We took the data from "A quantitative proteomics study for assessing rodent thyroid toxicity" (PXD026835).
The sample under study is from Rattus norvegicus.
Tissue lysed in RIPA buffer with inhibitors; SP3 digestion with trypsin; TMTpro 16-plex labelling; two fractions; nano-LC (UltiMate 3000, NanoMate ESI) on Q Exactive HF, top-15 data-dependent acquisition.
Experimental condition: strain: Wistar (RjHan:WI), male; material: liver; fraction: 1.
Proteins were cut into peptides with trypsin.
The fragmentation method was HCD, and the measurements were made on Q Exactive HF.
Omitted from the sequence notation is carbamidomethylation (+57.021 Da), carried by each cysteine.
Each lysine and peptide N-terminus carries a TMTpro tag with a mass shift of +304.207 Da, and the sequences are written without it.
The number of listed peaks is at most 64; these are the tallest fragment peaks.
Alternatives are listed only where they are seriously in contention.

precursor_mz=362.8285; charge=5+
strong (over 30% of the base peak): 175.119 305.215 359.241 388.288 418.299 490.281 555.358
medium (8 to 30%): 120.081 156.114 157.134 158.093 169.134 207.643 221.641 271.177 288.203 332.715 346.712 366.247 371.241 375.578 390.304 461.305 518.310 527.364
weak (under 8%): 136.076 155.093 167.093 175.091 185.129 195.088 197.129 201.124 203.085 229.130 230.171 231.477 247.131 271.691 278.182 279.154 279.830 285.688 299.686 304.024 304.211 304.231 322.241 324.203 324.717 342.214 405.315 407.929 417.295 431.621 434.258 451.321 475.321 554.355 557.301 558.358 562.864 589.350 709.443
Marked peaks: 175.119: y1+ +R | 288.203: y2+ +L | 359.241: y3+ +A | 490.281: y4+ +M | 589.350: y5+ +V | 418.299: b1+ +L | 555.358: b2+ +H | 278.182: b2++ | 346.712: b3++ +H | 231.477: b3+++ | 562.864: b4++ +K | 375.578: b4+++ | 407.929: b5+++ +P | 158.093: y1-NH3+ | 271.177: y2-NH3+ | 342.214: y3-NH3+ | 554.355: b4-NH3++ | 390.304: a1+ | 527.364: a2+ | 157.134: int. AL-CO | 169.134: int. PV-CO | 175.091: int. MA-CO | 185.129: int. AL | 197.129: int. PV | 203.085: int. MA | 305.215: intact tag
Top hit: LHHKPVMALR
Match probability: 0.99
Mass error: +0.3 ppm
Share of listed intensity explained: 66%
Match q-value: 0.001
From protein: Alpha-aminoadipic semialdehyde synthase, mitochondrial (Aass, A2VCW9)
Protein positions: 20-29
Protein's organism: Rattus norvegicus
Order taken from the database: none